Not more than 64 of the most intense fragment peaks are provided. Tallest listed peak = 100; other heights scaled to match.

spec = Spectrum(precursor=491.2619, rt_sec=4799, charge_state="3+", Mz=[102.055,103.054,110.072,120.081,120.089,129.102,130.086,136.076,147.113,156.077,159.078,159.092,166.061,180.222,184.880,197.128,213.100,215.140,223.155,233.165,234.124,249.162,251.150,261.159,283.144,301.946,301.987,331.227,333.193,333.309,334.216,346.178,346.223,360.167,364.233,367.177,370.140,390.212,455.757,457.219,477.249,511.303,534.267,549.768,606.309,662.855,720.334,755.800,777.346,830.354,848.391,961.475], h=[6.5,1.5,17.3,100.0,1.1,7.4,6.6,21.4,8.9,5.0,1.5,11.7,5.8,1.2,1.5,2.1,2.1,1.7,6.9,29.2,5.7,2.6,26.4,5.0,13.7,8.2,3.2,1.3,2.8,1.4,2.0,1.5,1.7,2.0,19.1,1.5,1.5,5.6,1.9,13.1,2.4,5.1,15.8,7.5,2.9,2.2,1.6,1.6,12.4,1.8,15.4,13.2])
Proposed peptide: FLLHLAGGEGSGWK - very strong
Mods: none
Calculated monoisotopic mass: 1470.7619 Da
Share of listed intensity explained: 75%
Cleavages seen: 12 of 13
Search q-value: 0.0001
Measured neutral mass: 1470.764 Da
Residues the ladder does not order: G8-E9
Explained peaks: 102.06 (E immonium); 110.07 (H immonium); 120.08 (F immonium); 129.10 (y1-H2O); 130.09 (y1-NH3); 147.11 (y1); 159.09 (W immonium); 223.16 (internal LH-CO); 233.17 (a2); 251.15 (internal LH); 261.16 (b2); 333.19 (y2); 364.23 (internal LLH); 390.21 (y3); 477.25 (y4); 511.30 (b4); 534.27 (y5); 549.77 (y11++); 606.31 (y12++); 662.86 (y13++); 720.33 (y7); 777.35 (y8); 848.39 (y9); 961.48 (y10)

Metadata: Sample organism: Arabidopsis thaliana. Conditions of this sample: strain: Columbia-0; genotype: wild type. Proteolysis was carried out with trypsin. These are HCD spectra acquired on Q Exactive HF.